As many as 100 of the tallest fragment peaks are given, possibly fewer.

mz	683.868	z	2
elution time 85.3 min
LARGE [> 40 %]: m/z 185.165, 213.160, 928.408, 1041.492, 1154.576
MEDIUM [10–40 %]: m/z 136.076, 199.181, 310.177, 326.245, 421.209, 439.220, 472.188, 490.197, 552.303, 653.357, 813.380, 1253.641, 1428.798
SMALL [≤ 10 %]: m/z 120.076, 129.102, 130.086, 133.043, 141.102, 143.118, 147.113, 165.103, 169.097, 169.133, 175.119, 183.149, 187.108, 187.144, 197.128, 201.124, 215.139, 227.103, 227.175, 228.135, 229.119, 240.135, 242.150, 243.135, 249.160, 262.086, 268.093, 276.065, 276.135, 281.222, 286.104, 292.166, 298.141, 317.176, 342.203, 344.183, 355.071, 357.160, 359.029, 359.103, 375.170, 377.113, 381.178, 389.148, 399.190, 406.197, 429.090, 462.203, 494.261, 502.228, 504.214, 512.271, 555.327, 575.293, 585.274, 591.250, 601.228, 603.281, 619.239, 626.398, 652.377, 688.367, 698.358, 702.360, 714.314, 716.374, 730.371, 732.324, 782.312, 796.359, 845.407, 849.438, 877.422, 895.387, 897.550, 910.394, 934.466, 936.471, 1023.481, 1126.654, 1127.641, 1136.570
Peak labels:
147.113: y1
310.177: y2
439.220: y3
552.303: y4
653.357: y5
813.380: y6
928.408: y7
1041.492: y8
1154.576: y9
1253.641: y10
213.160: b2
326.245: b3
129.102: y1-H2O
130.086: y1-NH3
292.166: y2-H2O
421.209: y3-H2O
796.359: y6-NH3
910.394: y7-H2O
1023.481: y8-H2O
1136.570: y9-H2O
185.165: a2
187.144: int TL-CO
197.128: int TL-H2O
199.181: int LL-CO
201.124: int LD-CO
215.139: int TL
227.175: int LL
229.119: int LD
243.135: int LE
262.086: int C[+57.0215]T
276.065: int DC[+57.0215]
342.203: int LLD
344.183: int TLE
357.160: int C[+57.0215]TL-H2O
359.103: int DC[+57.0215]T-H2O
375.170: int C[+57.0215]TL
377.113: int DC[+57.0215]T
389.148: int LDC[+57.0215]
406.197: int LEY
490.197: int LDC[+57.0215]T
504.214: int C[+57.0215]TLE
133.043: C(cam) immonium
136.076: Y immonium
Call: IVLLDC[+57.0215]TLEYK 99%
Modifications: carbamidomethylation on C6
Molecular formula: C62H103N13O19S
Theoretical neutral mass: 1365.7214 Da
Backbone bonds with an ion: 10 of 10
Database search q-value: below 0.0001
Protein match: T-complex protein 1 subunit gamma (g.27907, A0A1B6F2A8)
Position in protein: 194-204
Neutral mass: 1365.721 Da

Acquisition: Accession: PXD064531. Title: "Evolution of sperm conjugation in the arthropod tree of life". Sample conditions: organism: Cuerna striata; material: spermatostyles (pooled from several males); extract: SDS-PAGE gel slice, in-gel tryptic digest; fraction: gel slice 2. Digestion enzyme: trypsin. MS used: Orbitrap Fusion Lumos.